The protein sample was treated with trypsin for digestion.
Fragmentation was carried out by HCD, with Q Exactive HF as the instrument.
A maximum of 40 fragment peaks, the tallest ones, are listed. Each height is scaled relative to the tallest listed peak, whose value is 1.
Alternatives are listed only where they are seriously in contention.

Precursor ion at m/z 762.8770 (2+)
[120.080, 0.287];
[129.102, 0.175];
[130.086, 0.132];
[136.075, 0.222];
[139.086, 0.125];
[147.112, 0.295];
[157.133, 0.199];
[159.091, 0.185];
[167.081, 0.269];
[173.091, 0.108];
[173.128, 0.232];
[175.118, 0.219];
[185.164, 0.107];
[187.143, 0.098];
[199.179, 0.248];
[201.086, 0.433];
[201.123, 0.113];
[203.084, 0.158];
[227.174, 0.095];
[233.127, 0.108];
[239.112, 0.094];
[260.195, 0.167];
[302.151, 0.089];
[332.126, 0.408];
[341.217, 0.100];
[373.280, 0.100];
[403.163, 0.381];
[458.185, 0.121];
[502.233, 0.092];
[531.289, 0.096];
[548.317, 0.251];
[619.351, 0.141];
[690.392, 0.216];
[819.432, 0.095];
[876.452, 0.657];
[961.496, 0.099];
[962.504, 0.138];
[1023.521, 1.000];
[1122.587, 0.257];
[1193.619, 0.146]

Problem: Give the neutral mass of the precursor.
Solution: Neutral mass = 2 × (m/z − 1.00728) = 1523.739 Da.

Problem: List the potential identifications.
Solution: AEMAVFGEAAPYLR
Match probability: 0.99
Next best: -

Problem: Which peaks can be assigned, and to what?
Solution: immonium F (120.080); immonium Y (136.075); a2 (173.091); y1 (175.118); b2 (201.086); internal MA (203.084); internal MAV (302.151); b3 (332.126); b4 (403.163); b5 (502.233); y4-NH3 (531.289); y4 (548.317); y5 (619.351); y6 (690.392); y7 (819.432); y8 (876.452); y9 (1023.521); y10 (1122.587); y11 (1193.619)